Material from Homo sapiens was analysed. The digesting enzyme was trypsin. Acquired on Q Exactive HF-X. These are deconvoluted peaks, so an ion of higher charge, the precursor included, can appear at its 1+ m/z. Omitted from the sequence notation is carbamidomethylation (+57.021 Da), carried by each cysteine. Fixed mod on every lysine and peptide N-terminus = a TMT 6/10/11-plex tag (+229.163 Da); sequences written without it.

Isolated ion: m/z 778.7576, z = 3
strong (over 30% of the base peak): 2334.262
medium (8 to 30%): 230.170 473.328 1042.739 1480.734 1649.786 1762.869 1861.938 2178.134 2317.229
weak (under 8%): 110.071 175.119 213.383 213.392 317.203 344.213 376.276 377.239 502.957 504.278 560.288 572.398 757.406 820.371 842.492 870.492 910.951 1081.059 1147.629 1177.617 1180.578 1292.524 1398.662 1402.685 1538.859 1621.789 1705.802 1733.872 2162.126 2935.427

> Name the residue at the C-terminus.
K (lysine).

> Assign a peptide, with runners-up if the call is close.
1. NSEMENENDKIVPK (99%)

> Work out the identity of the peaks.
376.276: y1; 473.328: y2; 572.398: y3; 1042.739: y5; 344.213: b1; 560.288: b3; 820.371: b5; 1292.524: b9; 1649.786: b10; 1762.869: b11; 1861.938: b12; 1621.789: a10; 2334.262: p; 230.170: intact tag

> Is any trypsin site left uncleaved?
1 (after K10).

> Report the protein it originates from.
DCC-interacting protein 13-beta (APPL2, Q8NEU8), residues 419 to 432.

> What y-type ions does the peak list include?
y1, y2, y3 and y5.

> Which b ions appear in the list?
b1, b3, b5, b9, b10, b11 and b12.